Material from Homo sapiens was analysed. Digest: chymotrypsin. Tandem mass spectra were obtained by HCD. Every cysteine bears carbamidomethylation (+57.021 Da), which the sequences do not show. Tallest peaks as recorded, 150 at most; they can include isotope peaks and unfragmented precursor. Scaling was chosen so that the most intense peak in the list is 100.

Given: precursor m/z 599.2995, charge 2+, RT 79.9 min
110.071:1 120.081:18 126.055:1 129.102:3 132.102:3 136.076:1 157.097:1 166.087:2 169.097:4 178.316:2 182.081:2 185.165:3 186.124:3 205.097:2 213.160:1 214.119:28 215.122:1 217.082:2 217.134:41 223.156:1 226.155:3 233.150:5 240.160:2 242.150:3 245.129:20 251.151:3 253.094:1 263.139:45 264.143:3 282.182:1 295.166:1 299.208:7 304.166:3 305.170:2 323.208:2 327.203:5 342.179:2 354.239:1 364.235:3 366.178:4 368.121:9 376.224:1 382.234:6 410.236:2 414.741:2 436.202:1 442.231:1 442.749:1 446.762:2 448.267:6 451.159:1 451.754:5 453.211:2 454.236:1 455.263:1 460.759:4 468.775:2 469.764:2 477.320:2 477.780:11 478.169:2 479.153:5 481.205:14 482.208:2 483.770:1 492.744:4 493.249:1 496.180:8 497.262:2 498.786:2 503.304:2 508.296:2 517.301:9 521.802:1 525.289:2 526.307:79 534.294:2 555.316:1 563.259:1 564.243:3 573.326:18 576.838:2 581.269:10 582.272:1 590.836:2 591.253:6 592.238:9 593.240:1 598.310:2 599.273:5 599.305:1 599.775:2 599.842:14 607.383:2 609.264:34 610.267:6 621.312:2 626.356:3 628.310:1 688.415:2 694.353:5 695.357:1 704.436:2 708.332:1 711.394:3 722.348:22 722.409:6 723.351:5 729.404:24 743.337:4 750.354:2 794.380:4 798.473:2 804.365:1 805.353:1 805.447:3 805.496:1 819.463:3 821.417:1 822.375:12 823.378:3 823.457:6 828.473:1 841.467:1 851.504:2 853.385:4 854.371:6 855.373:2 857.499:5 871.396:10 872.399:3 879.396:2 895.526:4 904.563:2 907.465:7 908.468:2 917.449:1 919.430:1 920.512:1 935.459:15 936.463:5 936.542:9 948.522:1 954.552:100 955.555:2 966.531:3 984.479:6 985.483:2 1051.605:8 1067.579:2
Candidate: GGVIQDDHIPF
Assignment confidence: firm, 99%
Mods: none; Formula: C54H80N14O17; Calculated mass: 1196.5826 Da; Mass error: +1.6 ppm; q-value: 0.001; Protein match: Glutaminyl-peptide cyclotransferase (QPCT, Q16769); Taxon: Homo sapiens
Peak assignments:
263.139,y2
214.119,b3
245.129,y2-H2O
120.081,immonium F
935.459,b9
481.205,internal DDHI
822.375,b8
871.396,y7
368.121,internal DDH
496.180,internal QDDH
299.208,a4
907.465,a9
854.371,y7-NH3
984.479,y8
327.203,b4
936.463,b9 13C
743.337,y6
853.385,y7-H2O
366.178,internal DHI
492.744,y8 2+
794.380,a8
264.143,y2 13C
186.124,a3
823.378,b8 13C
872.399,y7 13C
908.468,a9 13C
985.483,y8 13C
166.087,y1
482.208,internal DDHI 13C
855.373,y7-NH3 13C
804.365,b8-H2O
493.249,y8 2+ 13C
110.071,immonium H
376.224,y3
215.122,b3 13C
917.449,b9-H2O
628.310,y5
805.353,b8-NH3
455.263,b5
436.202,y7 2+